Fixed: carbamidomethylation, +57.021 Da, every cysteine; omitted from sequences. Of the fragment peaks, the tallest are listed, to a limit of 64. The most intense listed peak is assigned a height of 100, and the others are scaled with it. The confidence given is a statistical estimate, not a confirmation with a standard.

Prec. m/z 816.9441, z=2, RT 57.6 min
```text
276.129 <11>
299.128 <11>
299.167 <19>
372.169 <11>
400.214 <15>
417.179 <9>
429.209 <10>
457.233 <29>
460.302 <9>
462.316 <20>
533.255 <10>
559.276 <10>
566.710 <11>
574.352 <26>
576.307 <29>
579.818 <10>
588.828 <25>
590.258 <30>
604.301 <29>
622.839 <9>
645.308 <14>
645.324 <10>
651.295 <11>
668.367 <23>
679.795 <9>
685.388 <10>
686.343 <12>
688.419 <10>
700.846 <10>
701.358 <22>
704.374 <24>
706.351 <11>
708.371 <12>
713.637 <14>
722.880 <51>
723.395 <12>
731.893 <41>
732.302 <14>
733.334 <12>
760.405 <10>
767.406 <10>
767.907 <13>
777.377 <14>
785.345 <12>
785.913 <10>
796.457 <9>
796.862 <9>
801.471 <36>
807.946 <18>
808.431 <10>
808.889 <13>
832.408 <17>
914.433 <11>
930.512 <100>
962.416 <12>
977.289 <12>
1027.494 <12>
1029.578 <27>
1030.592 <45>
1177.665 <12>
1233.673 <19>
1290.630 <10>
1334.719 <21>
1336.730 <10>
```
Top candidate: VAQTGFVENINSILK (99%)
Modifications: none
Formula: C73H121N19O23
Calculated monoisotopic mass: 1631.8883 Da
Error: -9.0 ppm
Explained intensity: 49%
Backbone bonds with an ion: 10 of 14
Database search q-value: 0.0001
Neutral mass: 1631.874 Da
Peptide ends: one end was not made by the enzyme
Residues the ladder does not order: N9-I10, S12-K15
Ion assignments:
m/z 460.302: y4
m/z 574.352: y5
m/z 801.471: y7
m/z 930.512: y8
m/z 1029.578: y9
m/z 588.828: y10^2
m/z 1233.673: y11
m/z 1334.719: y12
m/z 731.893: y13^2
m/z 767.406: y14^2
m/z 299.167: b3
m/z 400.214: b4
m/z 457.233: b5
m/z 604.301: b6
m/z 832.408: b8
m/z 579.818: y10-H2O^2
m/z 722.880: y13-H2O^2
m/z 686.343: b7-NH3
m/z 576.307: a6
m/z 808.431: parent-NH3^2
m/z 767.907: y14^2+i

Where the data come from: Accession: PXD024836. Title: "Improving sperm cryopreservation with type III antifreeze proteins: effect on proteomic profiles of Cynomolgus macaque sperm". Sample details: organism: Macaca fascicularis; material: sperm. Digestion protease: trypsin. Tandem mass spectra were obtained on timsTOF Pro.